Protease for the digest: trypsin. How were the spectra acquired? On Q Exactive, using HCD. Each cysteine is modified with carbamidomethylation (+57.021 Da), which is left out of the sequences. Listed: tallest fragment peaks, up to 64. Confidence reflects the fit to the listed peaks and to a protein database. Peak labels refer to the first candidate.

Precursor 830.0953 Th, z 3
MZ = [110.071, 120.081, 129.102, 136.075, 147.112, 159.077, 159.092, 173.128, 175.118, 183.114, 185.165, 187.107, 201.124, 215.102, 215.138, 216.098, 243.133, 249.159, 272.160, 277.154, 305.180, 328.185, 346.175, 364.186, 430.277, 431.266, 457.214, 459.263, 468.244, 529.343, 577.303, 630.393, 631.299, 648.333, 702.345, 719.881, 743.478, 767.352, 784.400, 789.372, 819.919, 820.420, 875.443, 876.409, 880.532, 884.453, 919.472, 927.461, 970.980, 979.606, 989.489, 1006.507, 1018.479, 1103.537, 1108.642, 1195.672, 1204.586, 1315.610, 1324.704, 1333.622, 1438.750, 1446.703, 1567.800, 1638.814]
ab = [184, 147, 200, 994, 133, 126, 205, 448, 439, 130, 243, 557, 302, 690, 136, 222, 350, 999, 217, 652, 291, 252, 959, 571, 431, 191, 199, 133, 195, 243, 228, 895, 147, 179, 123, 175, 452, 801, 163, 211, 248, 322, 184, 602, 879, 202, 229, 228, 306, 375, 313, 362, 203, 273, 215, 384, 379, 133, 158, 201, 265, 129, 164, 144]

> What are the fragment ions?
y(1)+ +R	175.118
y(4)+ +GVV	430.277
y(5)+ +V	529.343
y(6)+ +T	630.393
y(7)+ +I	743.478
y(8)+ +H	880.532
y(9)+ +V	979.606
y(10)+ +E	1108.642
y(11)+ +S	1195.672
y(12)+ +E	1324.704
y(13)+ +N	1438.750
y(13)++	719.881
y(14)+ +E	1567.800
y(14)++	784.400
y(15)+ +A	1638.814
y(15)++	819.919
y(17)++ +SQ	927.461
y(18)++ +S	970.980
y(19)++ +A	1006.507
b(2)+ +LY	277.154
b(3)+ +S	364.186
y(16)-NH3++	875.443
b(3)-H2O+	346.175
b(4)-H2O+	459.263
a(2)+	249.159
internal AS	159.077
internal SI-CO	173.128
internal SI-H2O	183.114
internal SI	201.124
internal IT	215.138
internal SQ	216.098
internal SIA	272.160
imm. H	110.071
imm. Y	136.075
y(15)++ isotope	820.420

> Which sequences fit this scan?
LYSIASSQAENESEVHITVGVVR [0.99]